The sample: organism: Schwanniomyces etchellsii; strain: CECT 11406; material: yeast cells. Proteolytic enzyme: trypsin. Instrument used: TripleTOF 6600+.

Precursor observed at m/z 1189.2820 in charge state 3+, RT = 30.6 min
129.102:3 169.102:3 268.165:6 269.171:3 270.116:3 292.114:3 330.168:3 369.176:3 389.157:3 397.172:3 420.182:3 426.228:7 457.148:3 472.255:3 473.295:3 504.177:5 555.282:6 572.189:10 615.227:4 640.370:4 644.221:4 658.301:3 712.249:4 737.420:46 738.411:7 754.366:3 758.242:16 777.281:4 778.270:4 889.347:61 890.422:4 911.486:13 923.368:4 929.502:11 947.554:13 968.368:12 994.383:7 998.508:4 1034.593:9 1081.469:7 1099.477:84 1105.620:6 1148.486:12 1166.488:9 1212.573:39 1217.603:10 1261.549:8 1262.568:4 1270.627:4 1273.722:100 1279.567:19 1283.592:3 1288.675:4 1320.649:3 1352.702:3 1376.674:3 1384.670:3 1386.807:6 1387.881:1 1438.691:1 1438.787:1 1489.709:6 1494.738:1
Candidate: GISLENTTISNSASYSPAVASEIPAASPLPPAPIDK
Match confidence: probable
Modifications: none
Molecular formula: C157H253N39O55
Mass error: +1.2 ppm
Share of listed intensity explained: 37%
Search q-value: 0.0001
Precursor neutral mass: 3564.824 Da
Order taken from the database: G1-I9, S10-S12, A13-E22, P24-A25, P28-L29, P31-K36
Marked peaks:
y1-H2O	129.102
int(PAV)	268.165
int(SLE)	330.168
int(PAVASE)	555.282
y6	640.370
y7	737.420
b9-H2O	911.486
b9	929.502
y9	947.554
b10-H2O	998.508
y10	1034.593
y11	1105.620
b12	1217.603
b13-H2O	1270.627
y13	1273.722
y14	1386.807